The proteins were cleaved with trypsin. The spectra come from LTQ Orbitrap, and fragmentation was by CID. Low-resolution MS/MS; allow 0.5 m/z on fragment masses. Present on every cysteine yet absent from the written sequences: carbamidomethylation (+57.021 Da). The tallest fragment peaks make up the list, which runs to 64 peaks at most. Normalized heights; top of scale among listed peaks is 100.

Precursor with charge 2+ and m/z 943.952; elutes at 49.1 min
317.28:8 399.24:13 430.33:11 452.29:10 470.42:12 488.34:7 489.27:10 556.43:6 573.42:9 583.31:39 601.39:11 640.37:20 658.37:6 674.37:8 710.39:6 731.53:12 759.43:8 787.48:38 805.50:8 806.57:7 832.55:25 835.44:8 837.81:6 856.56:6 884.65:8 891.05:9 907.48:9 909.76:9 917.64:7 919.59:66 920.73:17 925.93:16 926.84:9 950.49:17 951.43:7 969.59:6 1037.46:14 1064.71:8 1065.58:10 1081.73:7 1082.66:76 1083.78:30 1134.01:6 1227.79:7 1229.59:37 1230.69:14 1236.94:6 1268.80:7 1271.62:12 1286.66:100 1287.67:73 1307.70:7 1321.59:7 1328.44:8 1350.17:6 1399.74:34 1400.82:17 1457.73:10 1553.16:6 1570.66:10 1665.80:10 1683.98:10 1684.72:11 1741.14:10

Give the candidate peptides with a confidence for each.
* ETEGALGFYSTDGELLGK 99%

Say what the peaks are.
317.28 y3
399.24 b4-H2O
430.33 y4
470.42 b5-H2O
488.34 b5
573.42 a6
583.31 b6-H2O
601.39 b6
640.37 b7-H2O
658.37 b7
731.53 y7
787.48 b8-H2O
805.50 b8
832.55 y8
919.59 y9
920.73 y9+i
950.49 b9-H2O
951.43 b9-H2O+i
1037.46 b10-H2O
1064.71 y10-H2O
1065.58 y10-NH3
1082.66 y10
1083.78 y10+i
1229.59 y11
1230.69 y11+i
1268.80 y12-H2O
1271.62 b12
1286.66 y12
1287.67 y12+i
1399.74 y13
1400.82 y13+i
1457.73 b14
1570.66 b15
1665.80 b16-H2O
1683.98 b16